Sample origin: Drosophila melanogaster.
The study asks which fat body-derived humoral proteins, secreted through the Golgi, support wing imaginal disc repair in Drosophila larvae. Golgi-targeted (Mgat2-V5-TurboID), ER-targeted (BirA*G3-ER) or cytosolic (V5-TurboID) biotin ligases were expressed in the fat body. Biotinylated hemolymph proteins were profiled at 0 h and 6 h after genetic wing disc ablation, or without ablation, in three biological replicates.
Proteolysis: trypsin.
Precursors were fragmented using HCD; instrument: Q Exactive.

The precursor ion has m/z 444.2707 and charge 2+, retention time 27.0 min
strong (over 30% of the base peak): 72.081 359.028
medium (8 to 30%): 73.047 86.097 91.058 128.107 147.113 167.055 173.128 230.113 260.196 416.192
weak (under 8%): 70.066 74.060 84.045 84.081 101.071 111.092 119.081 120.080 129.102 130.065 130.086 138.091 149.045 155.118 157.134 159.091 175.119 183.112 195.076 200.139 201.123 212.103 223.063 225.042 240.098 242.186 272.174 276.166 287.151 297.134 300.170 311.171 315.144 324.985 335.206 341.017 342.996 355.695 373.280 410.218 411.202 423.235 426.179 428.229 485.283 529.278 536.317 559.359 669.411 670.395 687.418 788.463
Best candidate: VTQWILK
Conf.: very high, 99%
Runners-up: -
PTMs: none
Molecular formula: C43H70N10O10
Monoisotopic mass: 886.5276 Da
Precursor error: -0.9 ppm
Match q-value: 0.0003
Protein match: Apolipophorins (apolpp, Q9V496)
Residues: 1371-1377
Species: Drosophila melanogaster
Measured neutral mass: 886.527 Da
Order not fixed by the main ion series: none
Fragment ions: 72.08 imm(V) | 74.06 imm(T) | 84.05 imm(Q-NH3) | 84.08 imm(K-NH3) | 86.10 imm(L/I) | 101.07 imm(Q) | 129.10 y1-H2O | 130.09 y1-NH3 | 147.11 y1 | 159.09 imm(W) | 173.13 a2 | 183.11 b2-H2O | 201.12 b2 | 212.10 int(TQ-H2O) | 230.11 int(TQ) | 242.19 y2-H2O | 260.20 y2 | 272.17 int(WI-CO) | 287.15 int(QW-CO) | 300.17 int(WI) | 311.17 b3-H2O | 315.14 int(QW) | 373.28 y3 | 416.19 int(TQW) | 428.23 int(QWI) | 529.28 int(TQWI) | 559.36 y4 | 670.40 y5-NH3 | 687.42 y5 | 788.46 y6